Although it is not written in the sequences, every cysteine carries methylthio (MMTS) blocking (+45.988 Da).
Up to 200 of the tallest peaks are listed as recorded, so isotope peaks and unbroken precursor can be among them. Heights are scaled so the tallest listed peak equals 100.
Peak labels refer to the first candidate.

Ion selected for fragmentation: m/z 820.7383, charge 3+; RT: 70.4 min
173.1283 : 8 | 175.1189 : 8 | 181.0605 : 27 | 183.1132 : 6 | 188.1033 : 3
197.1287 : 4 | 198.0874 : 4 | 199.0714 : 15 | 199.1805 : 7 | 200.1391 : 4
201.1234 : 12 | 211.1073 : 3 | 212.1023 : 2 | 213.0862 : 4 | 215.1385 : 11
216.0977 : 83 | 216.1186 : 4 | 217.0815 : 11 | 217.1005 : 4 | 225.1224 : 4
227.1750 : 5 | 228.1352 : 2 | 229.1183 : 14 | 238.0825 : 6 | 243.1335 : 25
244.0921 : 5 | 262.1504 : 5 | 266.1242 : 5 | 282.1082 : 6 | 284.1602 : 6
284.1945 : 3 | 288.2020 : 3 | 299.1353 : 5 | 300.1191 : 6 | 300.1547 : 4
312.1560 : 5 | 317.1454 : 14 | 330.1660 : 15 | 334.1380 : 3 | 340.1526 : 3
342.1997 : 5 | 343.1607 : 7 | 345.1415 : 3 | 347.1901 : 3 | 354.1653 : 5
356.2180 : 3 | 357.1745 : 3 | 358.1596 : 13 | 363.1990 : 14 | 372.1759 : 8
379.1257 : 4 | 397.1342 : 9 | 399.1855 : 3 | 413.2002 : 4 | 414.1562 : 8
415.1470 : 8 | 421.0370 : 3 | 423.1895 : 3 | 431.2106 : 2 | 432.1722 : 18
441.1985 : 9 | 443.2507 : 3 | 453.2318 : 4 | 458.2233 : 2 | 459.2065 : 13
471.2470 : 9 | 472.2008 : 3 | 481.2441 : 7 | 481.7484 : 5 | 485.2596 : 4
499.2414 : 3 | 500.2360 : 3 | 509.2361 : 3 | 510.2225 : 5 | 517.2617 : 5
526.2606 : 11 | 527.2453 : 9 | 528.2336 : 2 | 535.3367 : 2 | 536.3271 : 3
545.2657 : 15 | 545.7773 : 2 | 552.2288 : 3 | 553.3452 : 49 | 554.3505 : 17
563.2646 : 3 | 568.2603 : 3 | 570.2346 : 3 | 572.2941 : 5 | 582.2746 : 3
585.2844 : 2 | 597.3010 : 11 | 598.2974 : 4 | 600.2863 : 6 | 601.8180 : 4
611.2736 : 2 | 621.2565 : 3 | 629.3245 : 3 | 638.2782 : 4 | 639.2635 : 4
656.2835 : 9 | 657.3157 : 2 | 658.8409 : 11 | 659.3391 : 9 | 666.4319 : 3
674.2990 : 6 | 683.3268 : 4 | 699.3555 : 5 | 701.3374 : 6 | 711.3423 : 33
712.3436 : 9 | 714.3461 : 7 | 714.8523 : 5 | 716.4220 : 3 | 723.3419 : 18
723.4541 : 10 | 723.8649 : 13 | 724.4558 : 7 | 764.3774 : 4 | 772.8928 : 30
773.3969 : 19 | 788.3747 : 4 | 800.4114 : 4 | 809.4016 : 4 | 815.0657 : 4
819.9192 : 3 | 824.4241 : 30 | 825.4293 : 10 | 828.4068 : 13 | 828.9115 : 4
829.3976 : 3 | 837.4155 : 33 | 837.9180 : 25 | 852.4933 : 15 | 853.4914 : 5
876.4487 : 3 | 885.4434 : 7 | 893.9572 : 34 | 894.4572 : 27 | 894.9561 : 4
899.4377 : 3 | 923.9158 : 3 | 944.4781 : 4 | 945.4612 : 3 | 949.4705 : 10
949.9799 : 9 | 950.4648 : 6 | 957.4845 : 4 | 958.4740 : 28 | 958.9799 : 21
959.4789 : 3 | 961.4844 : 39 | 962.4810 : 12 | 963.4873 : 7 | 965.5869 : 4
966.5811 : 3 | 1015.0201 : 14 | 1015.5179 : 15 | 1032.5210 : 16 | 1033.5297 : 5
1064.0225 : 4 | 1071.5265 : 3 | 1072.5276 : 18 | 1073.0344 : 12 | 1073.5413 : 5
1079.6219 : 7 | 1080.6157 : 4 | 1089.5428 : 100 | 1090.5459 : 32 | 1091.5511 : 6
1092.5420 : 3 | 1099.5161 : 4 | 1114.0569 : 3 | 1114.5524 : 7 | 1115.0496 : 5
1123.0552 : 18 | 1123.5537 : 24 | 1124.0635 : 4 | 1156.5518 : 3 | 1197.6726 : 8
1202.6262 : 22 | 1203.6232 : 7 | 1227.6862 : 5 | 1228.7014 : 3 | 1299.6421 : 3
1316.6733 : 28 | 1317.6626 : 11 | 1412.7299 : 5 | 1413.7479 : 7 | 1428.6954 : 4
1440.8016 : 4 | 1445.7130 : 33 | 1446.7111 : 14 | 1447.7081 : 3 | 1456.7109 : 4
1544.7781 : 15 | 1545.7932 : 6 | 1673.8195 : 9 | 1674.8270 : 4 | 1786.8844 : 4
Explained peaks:
175.1189	y1 +R
262.1504	y2 +S
363.1990	y3 +T
526.2606	y4 +Y
597.3010	y5 +A
711.3423	y6 +N
824.4241	y7 +L
961.4844	y8 +H
481.2441	y8++
1032.5210	y9 +A
1089.5428	y10 +G
1202.6262	y11 +I
601.8180	y11++
1316.6733	y12 +N
658.8409	y12++
1445.7130	y13 +E
1544.7781	y14 +V
772.8928	y14++
1673.8195	y15 +E
837.4155	y15++
893.9572	y16++ +L
958.4740	y17++ +E
1015.0201	y18++ +L
1072.5276	y19++ +D
1123.0552	y20++ +T
216.0977	b2 +SQ
317.1454	b3 +T
432.1722	b4 +D
674.2990	b6 +LE
1428.6954	b13
509.2361	y4-NH3
1071.5265	y10-H2O
1299.6421	y12-NH3
764.3774	y14-NH3++
828.4068	y15-H2O++
885.4434	y16-NH3++
949.4705	y17-H2O++
1064.0225	y19-NH3++
1114.0569	y20-H2O++
1114.5524	y20-NH3++
198.0874	b2-H2O
199.0714	b2-NH3
299.1353	b3-H2O
300.1191	b3-NH3
415.1470	b4-NH3
527.2453	b5-H2O
528.2336	b5-NH3
656.2835	b6-H2O
188.1033	a2
815.0657	precursor-NH3+++
200.1391	internal-NI-CO
201.1234	internal-DL-CO
215.1385	internal-LE-CO
217.0815	internal-TD
225.1224	internal-LE-H2O
228.1352	internal-NI
229.1183	internal-DL
243.1335	internal-LE
244.0921	internal-EN
266.1242	internal-GAH
312.1560	internal-TDL-H2O
330.1660	internal-TDL
340.1526	internal-DLE-H2O
342.1997	internal-LEV
343.1607	internal-VEN
345.1415	internal-QTD
354.1653	internal-ELE-H2O
356.2180	internal-LEL
357.1745	internal-ENI
358.1596	internal-DLE
372.1759	internal-ELE
423.1895	internal-AYTS
458.2233	internal-QTDL
459.2065	internal-TDLE
471.2470	internal-DLEL
472.2008	internal-EVEN
485.2596	internal-LELE
217.1005	b2 M+1
481.7484	y8++ M+1
659.3391	y12++ M+1
712.3436	y6 M+1
773.3969	y14++ M+1
825.4293	y7 M+1
828.9115	y15-H2O++ M+1
837.9180	y15++ M+1
894.4572	y16++ M+1
894.9561	y16++ M+2
949.9799	y17-H2O++ M+1
958.9799	y17++ M+1
959.4789	y17++ M+2
962.4810	y8 M+1
963.4873	y8 M+2
1015.5179	y18++ M+1
1033.5297	y9 M+1
1073.0344	y19++ M+1
1073.5413	y19++ M+2
1090.5459	y10 M+1
1091.5511	y10 M+2
1115.0496	y20-NH3++ M+1
1123.5537	y20++ M+1
1124.0635	y20++ M+2
1203.6232	y11 M+1
1446.7111	y13 M+1
1447.7081	y13 M+2
1545.7932	y14 M+1
1674.8270	y15 M+1
Putative peptide: SQTDLELEVENIGAHLNAYTSR 99%
Mods: none | Molecular formula: C104H166N30O39 | Monoisotopic mass: 2459.1928 Da | Mass error: +0.1 ppm | Cleavages seen: 20 of 21 | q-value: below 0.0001 | Protein match: Mitochondrial-processing peptidase subunit beta (LOC103512280, A0A1S3D669) | Protein positions: 10-31 | Neutral mass: 2459.193 Da | Stretches of unproven order: S1-Q2

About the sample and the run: In terms of species, the sample is from Diaphorina citri. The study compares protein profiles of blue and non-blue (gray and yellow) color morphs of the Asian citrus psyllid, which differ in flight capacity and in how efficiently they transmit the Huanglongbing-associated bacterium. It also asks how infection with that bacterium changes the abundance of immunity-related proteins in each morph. Enzyme used for proteolysis: trypsin. The mass spectrometer used for acquisition was Q Exactive.